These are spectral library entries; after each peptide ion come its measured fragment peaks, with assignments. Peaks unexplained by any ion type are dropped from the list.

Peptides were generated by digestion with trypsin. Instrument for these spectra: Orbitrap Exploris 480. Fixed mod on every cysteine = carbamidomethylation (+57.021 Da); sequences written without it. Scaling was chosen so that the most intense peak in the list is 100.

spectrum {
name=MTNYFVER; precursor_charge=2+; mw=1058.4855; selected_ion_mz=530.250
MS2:
175.119, 76 <y1>
205.101, 54 <a2>
403.230, 31 <y3>
550.294, 60 <y4>
713.365, 58 <y5>
827.405, 100 <y6>
928.449, 52 <y7>
}
Estimated confidence: 99%

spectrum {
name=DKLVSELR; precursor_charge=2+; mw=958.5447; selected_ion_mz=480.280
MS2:
175.119, 18 <y1>
226.119, 56 <b2-H2O>
244.129, 29 <b2>
288.202, 40 <y2>
339.204, 23 <b3-H2O>
357.213, 22 <b3>
504.277, 55 <y4>
603.347, 99 <y5>
716.431, 100 <y6>
}
Estimated confidence: 85%
Other candidates: DKIVSELR (10%)

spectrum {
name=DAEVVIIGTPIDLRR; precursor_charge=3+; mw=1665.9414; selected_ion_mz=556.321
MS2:
159.077, 84 <a2>
175.119, 26 <y1>
187.071, 93 <b2>
199.180, 9 <int(II-CO)>
201.087, 9 <int(AE)>
201.123, 18 <int(EV-CO)>
227.175, 11 <int(II)>
229.117, 13 <int(EV)>
288.118, 9 <a3>
312.230, 8 <int(VVI)>
316.114, 89 <b3>
328.189, 11 <int(EVV)>
376.724, 12 <y6-NH3^2>
385.235, 16 <y6^2>
415.182, 32 <b4>
444.306, 19 <y3>
464.272, 37 <y8^2>
511.808, 11 <y9-H2O^2>
520.812, 54 <y9^2>
577.356, 90 <y10^2>
618.386, 11 <y11-NH3^2>
626.891, 100 <y11^2>
676.421, 56 <y12^2>
740.948, 13 <y13^2>
769.465, 14 <y6>
909.518, 10 <y8-H2O>
910.509, 17 <y8-NH3>
927.544, 10 <y8>
}
Estimated confidence: 99%